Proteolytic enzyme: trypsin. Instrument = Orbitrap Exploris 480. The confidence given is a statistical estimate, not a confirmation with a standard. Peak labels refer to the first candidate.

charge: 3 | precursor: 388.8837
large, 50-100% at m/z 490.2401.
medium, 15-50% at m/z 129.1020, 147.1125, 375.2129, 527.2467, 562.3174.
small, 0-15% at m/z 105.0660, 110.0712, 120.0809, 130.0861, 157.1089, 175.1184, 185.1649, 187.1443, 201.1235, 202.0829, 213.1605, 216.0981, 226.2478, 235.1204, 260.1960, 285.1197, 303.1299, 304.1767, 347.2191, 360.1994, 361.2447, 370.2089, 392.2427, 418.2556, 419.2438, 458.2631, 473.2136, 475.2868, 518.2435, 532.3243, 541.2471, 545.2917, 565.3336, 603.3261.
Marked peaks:
y1 +K	147.1125
y2 +L	260.1960
y3 +T	361.2447
y4 +N	475.2868
y5 +S	562.3174
b2 +RF	304.1767
b3 +A	375.2129
b4 +D	490.2401
b5 +L	603.3261
y1-H2O	129.1020
y1-NH3	130.0861
y4-NH3	458.2631
y5-NH3	545.2917
b4-NH3	473.2136
a3	347.2191
internal LS	201.1235
internal SN	202.0829
internal NT	216.0981
internal SNT-H2O	285.1197
internal SNT	303.1299
imm F	120.0809
Call: RFADLSNTLK
Confidence in the match: very high
PTMs: none
Molecular formula: C51H85N15O16
Theoretical neutral mass: 1163.6299 Da
Precursor error: -0.5 ppm
Neutral mass: 1163.629 Da
Residues whose order the peaks leave open: R1-F2